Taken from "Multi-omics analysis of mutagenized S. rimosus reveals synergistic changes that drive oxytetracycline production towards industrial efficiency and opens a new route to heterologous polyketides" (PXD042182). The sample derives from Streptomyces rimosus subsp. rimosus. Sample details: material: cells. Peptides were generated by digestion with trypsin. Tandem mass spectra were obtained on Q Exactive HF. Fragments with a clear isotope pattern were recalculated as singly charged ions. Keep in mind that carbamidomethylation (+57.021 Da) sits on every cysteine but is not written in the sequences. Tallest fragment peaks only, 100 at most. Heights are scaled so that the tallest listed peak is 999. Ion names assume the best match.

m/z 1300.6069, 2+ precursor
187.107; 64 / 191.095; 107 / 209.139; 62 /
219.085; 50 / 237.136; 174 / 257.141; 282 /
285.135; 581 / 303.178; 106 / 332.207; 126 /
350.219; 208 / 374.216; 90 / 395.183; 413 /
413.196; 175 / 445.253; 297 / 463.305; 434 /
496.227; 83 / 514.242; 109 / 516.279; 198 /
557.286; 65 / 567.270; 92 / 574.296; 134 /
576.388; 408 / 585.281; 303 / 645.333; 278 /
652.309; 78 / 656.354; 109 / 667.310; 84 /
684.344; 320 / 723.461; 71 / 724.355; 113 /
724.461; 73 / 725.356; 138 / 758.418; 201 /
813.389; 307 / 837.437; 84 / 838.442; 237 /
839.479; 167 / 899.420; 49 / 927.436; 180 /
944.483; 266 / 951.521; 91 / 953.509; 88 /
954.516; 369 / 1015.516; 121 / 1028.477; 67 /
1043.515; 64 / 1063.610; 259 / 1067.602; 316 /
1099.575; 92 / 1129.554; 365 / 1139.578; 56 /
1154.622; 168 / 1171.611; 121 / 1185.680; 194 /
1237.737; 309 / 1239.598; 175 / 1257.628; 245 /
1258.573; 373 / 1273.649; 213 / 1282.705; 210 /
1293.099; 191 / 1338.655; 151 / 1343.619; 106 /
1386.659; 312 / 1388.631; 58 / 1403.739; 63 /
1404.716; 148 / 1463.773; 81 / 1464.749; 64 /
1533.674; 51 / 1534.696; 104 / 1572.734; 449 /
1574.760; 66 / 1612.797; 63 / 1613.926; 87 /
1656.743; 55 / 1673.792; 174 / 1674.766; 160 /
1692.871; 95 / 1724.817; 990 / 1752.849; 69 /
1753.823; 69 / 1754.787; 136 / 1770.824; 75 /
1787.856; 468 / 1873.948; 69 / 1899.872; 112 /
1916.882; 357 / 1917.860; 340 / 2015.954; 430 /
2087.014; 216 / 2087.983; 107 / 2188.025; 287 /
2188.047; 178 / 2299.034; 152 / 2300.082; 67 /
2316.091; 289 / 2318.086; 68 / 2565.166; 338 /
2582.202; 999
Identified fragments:
- y2, 303.178
- y3, 374.216
- y4, 445.253
- y5, 574.296
- y6, 645.333
- y7, 758.418
- y9, 944.483
- y10, 1015.516
- y11, 1129.554
- y12, 1257.628
- y13, 1386.659
- y14, 1572.734
- y15, 1673.792
- y16, 1787.856
- y17, 1916.882
- y18, 2015.954
- y19, 2087.014
- y20, 2188.025
- y21, 2316.091
- b2, 285.135
- b3, 413.196
- b4, 514.242
- b5, 585.281
- b6, 684.344
- b7, 813.389
- b8, 927.436
- b9, 1028.477
- b11, 1343.619
- b14, 1656.743
- y12-18, 1239.598
- y16-17, 1770.824
- y17-17, 1899.872
- y21-17, 2299.034
- b3-18, 395.183
- b4-18, 496.227
- b5-18, 567.270
- a2, 257.141
- a5, 557.286
- a6, 656.354
Candidate: HFQTAVENTWEQNAGEIAEAAQR
Chance of being right: 99%
Alternative assignments: n/a
Chemical formula: C111H166N34O39; Calculated monoisotopic mass: 2599.2051 Da; Intensity explained: 45%; Bonds covered: 19 of 22; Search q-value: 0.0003; From protein: Peptide chain release factor 1 (SRIMR7_36285, A0ABY3ZBE1); Organism: Streptomyces rimosus; Order not shown by the fragments: H1-F2, G15-E16, Q22-R23